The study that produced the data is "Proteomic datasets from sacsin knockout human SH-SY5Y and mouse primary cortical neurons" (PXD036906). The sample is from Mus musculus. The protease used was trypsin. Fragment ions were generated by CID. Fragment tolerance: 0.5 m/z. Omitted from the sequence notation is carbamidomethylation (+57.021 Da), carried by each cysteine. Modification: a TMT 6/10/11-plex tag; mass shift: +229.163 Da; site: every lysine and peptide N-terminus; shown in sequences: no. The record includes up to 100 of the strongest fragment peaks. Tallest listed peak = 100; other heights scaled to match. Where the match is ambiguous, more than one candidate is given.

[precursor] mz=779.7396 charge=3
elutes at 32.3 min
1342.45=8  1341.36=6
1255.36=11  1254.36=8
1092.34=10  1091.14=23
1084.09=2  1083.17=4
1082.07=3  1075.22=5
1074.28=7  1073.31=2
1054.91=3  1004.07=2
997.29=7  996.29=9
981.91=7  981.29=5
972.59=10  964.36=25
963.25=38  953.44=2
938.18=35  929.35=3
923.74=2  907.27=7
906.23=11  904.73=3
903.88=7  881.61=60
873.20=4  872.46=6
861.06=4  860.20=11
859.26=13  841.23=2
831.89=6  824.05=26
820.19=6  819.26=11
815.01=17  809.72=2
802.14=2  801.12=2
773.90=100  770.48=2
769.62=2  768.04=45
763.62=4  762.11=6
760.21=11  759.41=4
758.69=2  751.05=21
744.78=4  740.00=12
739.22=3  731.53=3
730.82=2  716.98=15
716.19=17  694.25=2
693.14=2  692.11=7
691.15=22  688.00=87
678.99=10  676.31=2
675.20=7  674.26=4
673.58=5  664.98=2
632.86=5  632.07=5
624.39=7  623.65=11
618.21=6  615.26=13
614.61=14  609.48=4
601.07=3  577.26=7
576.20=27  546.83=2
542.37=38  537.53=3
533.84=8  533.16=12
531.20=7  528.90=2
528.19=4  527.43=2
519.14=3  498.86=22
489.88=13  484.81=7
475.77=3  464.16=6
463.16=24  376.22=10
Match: TTVSGPSHSYQGSQDLSK (prob. 99%)
PTMs: only the fixed ones; Molecular formula: C94[13C]8H163N25[15N]2O35; Mass error: -1.9 ppm; Intensity explained: 65%; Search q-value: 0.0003; Organism: Mus musculus; Neutral mass: 2336.197 Da
Fragment ions: 376.22 y1; 463.16 y2; 576.20 y3; 691.15 y4; 819.26 y5; 906.23 y6; 963.25 y7; 740.00 y11^2; 831.89 y13^2; 903.88 y15^2; 953.44 y16^2; 531.20 b3; 618.21 b4; 675.20 b5; 859.26 b7; 996.29 b8; 498.86 b8^2; 542.37 b9^2; 623.65 b10^2; 688.00 b11^2; 716.19 b12^2; 760.21 b13^2; 824.05 b14^2; 881.61 b15^2; 938.18 b16^2; 981.29 b17^2; 841.23 b7-H2O; 533.16 b9-H2O^2; 614.61 b10-H2O^2; 773.90 precursor-H2O^3; 464.16 y2 M+1; 577.26 y3 M+1; 676.31 b5 M+1; 692.11 y4 M+1; 820.19 y5 M+1; 907.27 y6 M+1; 964.36 y7 M+1; 997.29 b8 M+1